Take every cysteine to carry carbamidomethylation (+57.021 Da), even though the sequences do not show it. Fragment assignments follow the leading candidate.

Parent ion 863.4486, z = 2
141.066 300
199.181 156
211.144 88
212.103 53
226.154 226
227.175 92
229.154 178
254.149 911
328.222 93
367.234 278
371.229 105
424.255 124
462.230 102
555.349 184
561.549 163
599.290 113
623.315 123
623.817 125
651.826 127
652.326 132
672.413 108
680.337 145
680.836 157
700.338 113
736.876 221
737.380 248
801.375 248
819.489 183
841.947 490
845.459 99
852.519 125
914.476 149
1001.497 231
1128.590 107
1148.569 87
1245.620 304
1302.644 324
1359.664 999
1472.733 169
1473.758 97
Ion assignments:
  462.23 y4+
  599.29 y5+
  700.34 y6+
  914.48 y8+
  1001.50 y9+
  1148.57 y10+
  1245.62 y11+
  623.32 y11++
  1302.64 y12+
  651.83 y12++
  1359.66 y13+
  680.34 y13++
  736.88 y14++
  141.07 b1+
  254.15 b2+
  367.23 b3+
  424.26 b4+
  226.15 a2+
  199.18 internal-LL-CO
  212.10 internal-GGP
  227.18 internal-LL
  623.82 y11++ iso1
  652.33 y12++ iso1
  680.84 y13++ iso1
  737.38 y14++ iso1
Potential peptides:
* [Carbamyl]-PLLGGPFSLTTHTGER (confidence 99%)
Elemental formula: C76H120N22O24; Precursor mass error: -1.1 ppm; Protein match: Protein SCO1 homolog, mitochondrial (SCO1, O75880); Position in protein: 134-149; Organism: Homo sapiens; Residues the ladder does not order: L9-T10, T13-R16

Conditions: Taxonomy: Homo sapiens. Experimental condition: strain: NB4; material: cells; medium: RPMI-1640; method: label-free nanoLC-MS/MS, Q Exactive, Top10 HCD. The digest was prepared with trypsin. Ions fragmented via HCD.